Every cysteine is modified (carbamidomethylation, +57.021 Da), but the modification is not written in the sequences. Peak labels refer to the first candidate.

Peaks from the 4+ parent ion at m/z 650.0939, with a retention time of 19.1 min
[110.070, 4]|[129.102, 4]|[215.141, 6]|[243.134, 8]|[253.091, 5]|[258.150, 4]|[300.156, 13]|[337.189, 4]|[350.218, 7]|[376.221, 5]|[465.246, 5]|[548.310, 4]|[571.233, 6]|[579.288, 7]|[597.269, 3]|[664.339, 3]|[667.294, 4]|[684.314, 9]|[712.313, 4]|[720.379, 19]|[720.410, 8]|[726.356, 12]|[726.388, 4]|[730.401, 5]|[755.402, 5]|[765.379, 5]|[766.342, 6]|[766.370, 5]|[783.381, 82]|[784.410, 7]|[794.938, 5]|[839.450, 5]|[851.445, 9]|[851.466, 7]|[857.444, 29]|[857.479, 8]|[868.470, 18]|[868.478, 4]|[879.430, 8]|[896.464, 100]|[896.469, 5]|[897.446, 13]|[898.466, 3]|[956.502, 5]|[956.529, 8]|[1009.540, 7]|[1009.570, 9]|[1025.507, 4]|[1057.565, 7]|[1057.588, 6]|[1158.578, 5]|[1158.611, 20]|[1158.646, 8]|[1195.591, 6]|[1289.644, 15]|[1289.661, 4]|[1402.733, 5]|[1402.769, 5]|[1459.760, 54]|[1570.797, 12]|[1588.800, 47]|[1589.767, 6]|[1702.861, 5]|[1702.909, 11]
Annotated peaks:
- b8, 896.464
- b7, 783.381
- y14, 1459.760
- y15, 1588.800
- y8, 857.444
- y11, 1158.611
- y7, 720.379
- a8, 868.470
- y12, 1289.644
- internal IEG, 300.156
- b6, 726.356
- y15-H2O, 1570.797
- y16²⁺, 851.445
- y9, 956.529
- b8-NH3, 879.430
- internal IE, 243.134
- b9, 1009.540
- b5, 579.288
- y10, 1057.565
- b3, 350.218
- b7-NH3, 766.342
- internal IE-CO, 215.141
- b4, 465.246
- y3, 376.221
- y13, 1402.733
- b7-H2O, 765.379
- internal HD, 253.091
- y5, 548.310
- H immonium, 110.070
- y1-H2O, 129.102
Leading candidate: VIHDNFGIIEGLMTTVHATTATQK - 0.99
Modifications: none
Monoisotopic mass: 2596.3319 Da
Cleavages seen: 17 of 23
Order not fixed by the main ion series: V1-H3, A18-T19, T20-A21, T22-K24

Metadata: Sample: Strongyloides stercoralis. Digested with trypsin. Mass spectrometer: TripleTOF 5600.